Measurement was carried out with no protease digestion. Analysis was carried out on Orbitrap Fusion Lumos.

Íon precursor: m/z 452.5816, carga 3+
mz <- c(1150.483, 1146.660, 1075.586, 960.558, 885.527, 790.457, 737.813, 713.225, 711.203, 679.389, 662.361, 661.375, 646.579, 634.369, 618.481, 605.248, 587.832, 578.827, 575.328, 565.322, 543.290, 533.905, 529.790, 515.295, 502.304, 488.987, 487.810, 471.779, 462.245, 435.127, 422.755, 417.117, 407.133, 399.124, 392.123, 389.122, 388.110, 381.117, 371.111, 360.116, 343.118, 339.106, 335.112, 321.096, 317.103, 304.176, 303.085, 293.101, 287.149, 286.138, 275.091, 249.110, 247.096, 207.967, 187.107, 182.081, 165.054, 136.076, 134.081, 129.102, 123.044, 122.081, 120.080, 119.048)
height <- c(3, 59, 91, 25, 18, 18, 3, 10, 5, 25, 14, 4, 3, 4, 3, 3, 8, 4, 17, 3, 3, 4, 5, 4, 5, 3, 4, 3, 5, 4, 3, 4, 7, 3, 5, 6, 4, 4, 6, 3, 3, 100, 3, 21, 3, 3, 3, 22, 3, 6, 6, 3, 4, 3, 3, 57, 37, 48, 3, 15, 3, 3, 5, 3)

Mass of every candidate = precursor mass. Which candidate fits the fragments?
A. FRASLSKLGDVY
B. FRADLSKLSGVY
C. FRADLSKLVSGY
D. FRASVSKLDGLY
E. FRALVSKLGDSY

FRASLSKLGDVY, choice A. Matching b and y ions: 9 for A, 4 for B, 3 for C, 4 for D and 3 for E.

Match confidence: firm, 99%
Fragment annotation: Imm-F 120.080 | Imm-Y 136.076 | y1 182.081 | int LGD 286.138 | b2-NH3 287.149 | b2 304.176 | b4 462.245 | b9-H2O++ 471.779 | b5 575.328 | b11-H2O++ 578.827 | b11++ 587.832 | a6 634.369 | b6 662.361 | b7 790.457 | b8-H2O 885.527 | b9 960.558 | b10 1075.586